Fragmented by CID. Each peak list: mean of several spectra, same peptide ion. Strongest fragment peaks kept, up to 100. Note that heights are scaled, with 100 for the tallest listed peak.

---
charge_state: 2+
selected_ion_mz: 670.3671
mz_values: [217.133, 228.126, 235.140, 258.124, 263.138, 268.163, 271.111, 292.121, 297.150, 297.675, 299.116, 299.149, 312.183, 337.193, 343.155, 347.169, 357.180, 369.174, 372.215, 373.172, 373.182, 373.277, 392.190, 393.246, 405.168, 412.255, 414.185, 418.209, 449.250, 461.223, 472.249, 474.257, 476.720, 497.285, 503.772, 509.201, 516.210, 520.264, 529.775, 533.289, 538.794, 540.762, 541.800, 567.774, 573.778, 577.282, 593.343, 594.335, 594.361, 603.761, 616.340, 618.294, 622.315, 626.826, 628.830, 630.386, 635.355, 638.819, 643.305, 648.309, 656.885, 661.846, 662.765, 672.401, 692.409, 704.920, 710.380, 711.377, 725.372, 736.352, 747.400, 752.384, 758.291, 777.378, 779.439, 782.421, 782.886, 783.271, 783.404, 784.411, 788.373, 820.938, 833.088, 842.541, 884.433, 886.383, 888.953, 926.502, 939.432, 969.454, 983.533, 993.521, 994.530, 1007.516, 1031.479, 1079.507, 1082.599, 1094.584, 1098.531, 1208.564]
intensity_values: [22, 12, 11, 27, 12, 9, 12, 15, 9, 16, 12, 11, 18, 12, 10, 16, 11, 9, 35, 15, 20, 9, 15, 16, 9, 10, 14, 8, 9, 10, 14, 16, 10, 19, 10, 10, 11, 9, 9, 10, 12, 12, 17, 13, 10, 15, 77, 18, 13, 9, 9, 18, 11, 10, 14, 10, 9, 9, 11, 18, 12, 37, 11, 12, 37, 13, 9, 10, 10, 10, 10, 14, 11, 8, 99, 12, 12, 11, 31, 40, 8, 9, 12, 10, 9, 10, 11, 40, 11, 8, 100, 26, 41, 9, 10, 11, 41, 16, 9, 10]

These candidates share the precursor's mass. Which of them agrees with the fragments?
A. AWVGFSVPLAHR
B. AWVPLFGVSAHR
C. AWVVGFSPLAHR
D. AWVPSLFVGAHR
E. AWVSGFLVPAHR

The answer is A. Matched b and y ions by option: 11 for A, 6 for B, 8 for C, 6 for D and 8 for E.

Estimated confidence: 99%
Peak assignments:
258.124 b2
292.121 internal-GFS
312.183 y2
357.180 b3
533.289 y10-NH3++
541.800 y10++
593.343 y5
648.309 b6
661.846 p-NH3++
692.409 y6
779.439 y7
926.502 y8
983.533 y9
1082.599 y10